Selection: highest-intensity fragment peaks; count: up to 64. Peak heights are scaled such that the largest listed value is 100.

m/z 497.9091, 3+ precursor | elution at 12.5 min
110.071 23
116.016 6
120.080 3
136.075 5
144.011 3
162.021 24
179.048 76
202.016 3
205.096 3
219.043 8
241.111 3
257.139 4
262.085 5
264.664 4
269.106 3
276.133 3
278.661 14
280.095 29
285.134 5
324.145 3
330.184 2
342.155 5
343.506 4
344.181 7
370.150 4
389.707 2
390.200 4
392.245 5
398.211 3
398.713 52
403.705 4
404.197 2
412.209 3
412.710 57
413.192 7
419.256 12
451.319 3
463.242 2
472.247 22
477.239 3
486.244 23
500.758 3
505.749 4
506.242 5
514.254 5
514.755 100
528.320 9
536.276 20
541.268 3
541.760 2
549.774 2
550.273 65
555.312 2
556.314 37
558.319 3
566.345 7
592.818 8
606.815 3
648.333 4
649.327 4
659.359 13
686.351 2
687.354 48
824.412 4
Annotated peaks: b6++ (514.755) | y1+ (179.048) | b7++ (550.273) | b4++ (412.710) | b3+ (687.354) | b2+ (556.314) | y2+ (280.095) | b5++ (486.244) | imm H (110.071) | b2++ (278.661) | a3+ (659.359) | b1+ (419.256) | a2+ (528.320) | b3++ (344.181) | HFGA internal (413.192) | HF internal (285.134) | HFG internal (342.155) | y2-H2O+ (262.085) | b6-NH3++ (506.242) | HF-CO internal (257.139) | b4+ (824.412) | b4-H2O++ (403.705) | b9-H2O++ (648.333) | b6-H2O++ (505.749) | FGA internal (276.133) | b8++ (606.815) | FG internal (205.096) | HM internal (269.106) | b5-H2O++ (477.239) | HM-CO internal (241.111) | imm F (120.080) | b7-H2O++ (541.268) | b4-NH3++ (404.197) | b7-NH3++ (541.760)
Possible sequences:
1) [TMTpro]-NHMHFGAITC[Carbamidomethyl] - 99%
PTMs: a TMTpro tag on the N-terminus and carbamidomethylation on C10 | Chemical formula: C58[13C]7H99N17[15N]2O17S2 | Calculated mass: 1490.7083 Da | Precursor mass error: -1.9 ppm | Share of listed intensity explained: 73% | Cleavages seen: 9 of 9 | Protein match: FACT complex subunit SPT16 (SUPT16H, Q9Y5B9) | Location: 264-273 | Species: Homo sapiens | Cleavage: one end was not made by the enzyme | Residues the ladder does not order: none

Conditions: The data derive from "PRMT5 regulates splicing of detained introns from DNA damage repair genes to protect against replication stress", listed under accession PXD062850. Source organism: Homo sapiens. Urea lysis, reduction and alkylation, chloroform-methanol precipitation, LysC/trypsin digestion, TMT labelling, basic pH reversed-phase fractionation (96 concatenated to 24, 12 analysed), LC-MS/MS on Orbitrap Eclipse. The sample: material: Merkel cell carcinoma cells. Protein cleavage by trypsin. The spectra come from Orbitrap Eclipse, and fragmentation was by HCD.